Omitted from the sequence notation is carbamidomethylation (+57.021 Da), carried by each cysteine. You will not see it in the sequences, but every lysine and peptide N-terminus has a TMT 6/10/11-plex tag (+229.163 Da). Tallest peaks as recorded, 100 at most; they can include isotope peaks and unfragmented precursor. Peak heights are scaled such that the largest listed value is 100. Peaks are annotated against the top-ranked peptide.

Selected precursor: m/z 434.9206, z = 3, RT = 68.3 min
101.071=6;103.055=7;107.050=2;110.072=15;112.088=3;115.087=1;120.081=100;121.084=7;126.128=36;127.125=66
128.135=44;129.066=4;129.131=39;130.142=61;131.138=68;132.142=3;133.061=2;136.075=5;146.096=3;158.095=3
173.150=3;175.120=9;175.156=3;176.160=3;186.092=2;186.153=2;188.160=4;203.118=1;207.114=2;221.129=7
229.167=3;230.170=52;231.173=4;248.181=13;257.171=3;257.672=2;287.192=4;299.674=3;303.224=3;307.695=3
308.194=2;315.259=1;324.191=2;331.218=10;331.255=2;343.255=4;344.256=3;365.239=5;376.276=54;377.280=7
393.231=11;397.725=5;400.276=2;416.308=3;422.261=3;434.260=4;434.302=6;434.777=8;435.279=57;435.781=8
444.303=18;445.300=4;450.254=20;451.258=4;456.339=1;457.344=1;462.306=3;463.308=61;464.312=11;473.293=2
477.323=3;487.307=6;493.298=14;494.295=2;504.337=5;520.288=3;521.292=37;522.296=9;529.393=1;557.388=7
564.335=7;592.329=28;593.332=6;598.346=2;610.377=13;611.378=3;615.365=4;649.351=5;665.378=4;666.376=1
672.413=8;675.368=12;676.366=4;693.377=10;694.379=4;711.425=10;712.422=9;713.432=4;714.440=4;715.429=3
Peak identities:
376.276 → y(1)
463.308 → y(2)
610.377 → y(3)
711.425 → y(4)
393.231 → b(1)
450.254 → b(2)
521.292 → b(3)
592.329 → b(4)
693.377 → b(5)
445.300 → y(2)-H2O
675.368 → b(5)-H2O
365.239 → a(1)
422.261 → a(2)
493.298 → a(3)
564.335 → a(4)
665.378 → a(5)
101.071 → int. GA-CO
129.066 → int. GA
120.081 → F immonium
136.075 → Y immonium
230.170 → intact tag
126.128 → reporter
127.125 → reporter
128.135 → reporter
129.131 → reporter
130.142 → reporter
131.138 → reporter
121.084 → F immonium iso1
132.142 → reporter iso1
231.173 → intact tag iso1
377.280 → y(1) iso1
451.258 → b(2) iso1
464.312 → y(2) iso1
522.296 → b(3) iso1
593.332 → b(4) iso1
611.378 → y(3) iso1
666.376 → a(5) iso1
676.366 → b(5)-H2O iso1
694.379 → b(5) iso1
Putative peptide: YGAATFSK [99%]
Modified residues: only the fixed ones
Chemical formula: C55[13C]8H97N11[15N]2O16
Calculated mass: 1301.7385 Da
Error: +1.1 ppm
Explained intensity: 72%
Backbone bonds with an ion: 7 of 7
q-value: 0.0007
Residues whose order the peaks leave open: none

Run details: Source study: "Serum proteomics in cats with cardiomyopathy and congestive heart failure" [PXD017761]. Species of origin: Felis catus. Cleavage enzyme: trypsin. Which instrument? Q Exactive.